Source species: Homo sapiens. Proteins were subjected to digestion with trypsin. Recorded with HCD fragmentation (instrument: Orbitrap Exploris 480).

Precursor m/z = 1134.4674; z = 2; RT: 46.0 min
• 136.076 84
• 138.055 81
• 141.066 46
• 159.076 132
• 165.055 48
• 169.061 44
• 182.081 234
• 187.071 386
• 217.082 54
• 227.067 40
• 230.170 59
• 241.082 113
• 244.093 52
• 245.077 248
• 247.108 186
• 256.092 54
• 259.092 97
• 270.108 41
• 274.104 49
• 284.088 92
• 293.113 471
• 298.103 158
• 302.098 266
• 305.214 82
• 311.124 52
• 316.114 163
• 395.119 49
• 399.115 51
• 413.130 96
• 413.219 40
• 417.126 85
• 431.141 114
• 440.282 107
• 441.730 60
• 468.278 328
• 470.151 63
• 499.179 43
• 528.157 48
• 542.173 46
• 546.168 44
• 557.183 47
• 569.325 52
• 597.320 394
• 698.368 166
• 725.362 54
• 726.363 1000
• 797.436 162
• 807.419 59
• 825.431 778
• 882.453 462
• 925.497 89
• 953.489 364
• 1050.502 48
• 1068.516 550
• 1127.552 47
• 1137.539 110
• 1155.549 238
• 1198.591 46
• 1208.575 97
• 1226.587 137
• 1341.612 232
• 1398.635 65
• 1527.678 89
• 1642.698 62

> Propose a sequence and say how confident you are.
[+304.2071]-YEEVGADSADGEDEGEEY
Probability: 99%
Other possibilities: n/a

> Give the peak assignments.
m/z 136.08: immonium Y
m/z 141.07: int SA-18
m/z 159.08: int SA
m/z 182.08: y1
m/z 187.07: int AD
m/z 217.08: int ED-28
m/z 227.07: int ED-18
m/z 241.08: int EE-18
m/z 244.09: int GAD
m/z 245.08: int ED
m/z 256.09: int ADS-18
m/z 259.09: int EE
m/z 274.10: int ADS
m/z 284.09: int DGE-18
m/z 293.11: y2-18
m/z 298.10: int EGE-18
m/z 302.10: int DGE
m/z 305.21: cleaved tag
m/z 311.12: y2
m/z 316.11: int EGE
m/z 417.13: int DGED
m/z 431.14: int GEDE
m/z 440.28: a1
m/z 468.28: b1
m/z 569.33: a2
m/z 597.32: b2
m/z 698.37: a3
m/z 726.36: b3
m/z 797.44: a4
m/z 807.42: b4-18
m/z 825.43: b4
m/z 882.45: b5
m/z 925.50: a6
m/z 953.49: b6
m/z 1050.50: b7-18
m/z 1068.52: b7
m/z 1127.55: a8
m/z 1137.54: b8-18
m/z 1155.55: b8
m/z 1198.59: a9
m/z 1208.58: b9-18
m/z 1226.59: b9
m/z 1341.61: b10
m/z 1398.64: b11
m/z 1527.68: b12
m/z 1642.70: b13

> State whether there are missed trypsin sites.
None were missed.

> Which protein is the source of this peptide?
Tubulin alpha-1C chain (TUBA1C, Q9BQE3), residues 432 to 449.

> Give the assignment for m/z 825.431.
At m/z 825.431: b4, corresponding to the first 4 residues (YEEV), charge 1+.